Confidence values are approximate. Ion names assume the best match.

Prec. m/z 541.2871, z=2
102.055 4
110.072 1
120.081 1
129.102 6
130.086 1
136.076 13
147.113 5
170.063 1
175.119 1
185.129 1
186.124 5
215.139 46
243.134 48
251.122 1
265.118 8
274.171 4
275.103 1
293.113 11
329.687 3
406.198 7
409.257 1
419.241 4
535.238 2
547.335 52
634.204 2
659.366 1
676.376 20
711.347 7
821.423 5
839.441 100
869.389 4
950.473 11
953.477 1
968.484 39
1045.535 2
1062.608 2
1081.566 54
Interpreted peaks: 839.44 = y6 | 1081.57 = precursor | 547.34 = y4 | 243.13 = b2 | 215.14 = a2 | 968.48 = y7 | 676.38 = y5 | 136.08 = imm. Y | 950.47 = y7-18 | 293.11 = internal EY | 265.12 = internal EY-28 | 406.20 = b3 | 129.10 = y1-18 | 147.11 = y1 | 821.42 = y6-18 | 102.06 = imm. E | 274.17 = y4^2 | 329.69 = y5-18^2 | 535.24 = b4 | 130.09 = y1-17 | 120.08 = imm. F | 275.10 = internal EY-18
Candidate: IEYEPFRK
Probability: 99%
Modifications: none
Theoretical neutral mass: 1080.5604 Da
Explained intensity: 93%
Bonds covered: 5 of 7
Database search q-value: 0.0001
Protein's organism: Homo sapiens
Order taken from the database: P5-R7

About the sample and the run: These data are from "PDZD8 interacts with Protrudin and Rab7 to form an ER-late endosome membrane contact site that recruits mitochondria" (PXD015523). The sample is from Homo sapiens. Recorded for this sample: strain: HCT116; material: cells; treatment: DSP crosslinking; extract: immunoprecipitation, on-bead tryptic digest. Protease for the digest: trypsin. MS/MS acquired on Q Exactive Plus. Charge deconvolution was applied to those fragments whose charge was readable.